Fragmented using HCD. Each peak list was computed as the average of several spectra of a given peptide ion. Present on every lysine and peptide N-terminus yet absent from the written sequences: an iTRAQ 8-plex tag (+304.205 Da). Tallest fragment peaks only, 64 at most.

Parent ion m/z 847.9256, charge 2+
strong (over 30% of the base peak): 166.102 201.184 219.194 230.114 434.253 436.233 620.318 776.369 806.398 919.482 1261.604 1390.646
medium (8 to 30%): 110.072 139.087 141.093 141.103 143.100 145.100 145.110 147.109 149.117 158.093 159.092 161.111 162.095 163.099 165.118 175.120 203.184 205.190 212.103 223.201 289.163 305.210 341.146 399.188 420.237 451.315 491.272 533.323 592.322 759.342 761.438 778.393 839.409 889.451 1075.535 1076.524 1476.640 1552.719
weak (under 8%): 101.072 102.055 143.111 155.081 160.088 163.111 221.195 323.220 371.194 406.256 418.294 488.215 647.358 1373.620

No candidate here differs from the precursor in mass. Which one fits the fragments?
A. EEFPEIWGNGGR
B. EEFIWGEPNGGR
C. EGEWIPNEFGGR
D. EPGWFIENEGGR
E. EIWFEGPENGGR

Option: C; peptide: EGEWIPNEFGGR. Matching the b and y ions to the spectrum gives 4 for A, 4 for B, 12 for C, 4 for D and 4 for E.

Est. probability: 0.99
Peaks accounted for: immonium E = 102.055, y1-NH3 = 158.093, immonium W = 159.092, y1 = 175.120, y3 = 289.163, whole tag = 305.210, int(PNE) = 341.146, a1 = 406.256, b1 = 434.253, y4 = 436.233, int(PNEF) = 488.215, b2 = 491.272, a3 = 592.322, b3 = 620.318, y7-NH3 = 759.342, y7 = 776.369, a4 = 778.393, b4 = 806.398, parent-NH3++ = 839.409, y8 = 889.451, b5 = 919.482, y9 = 1075.535, y9 isotope = 1076.524, y11 = 1261.604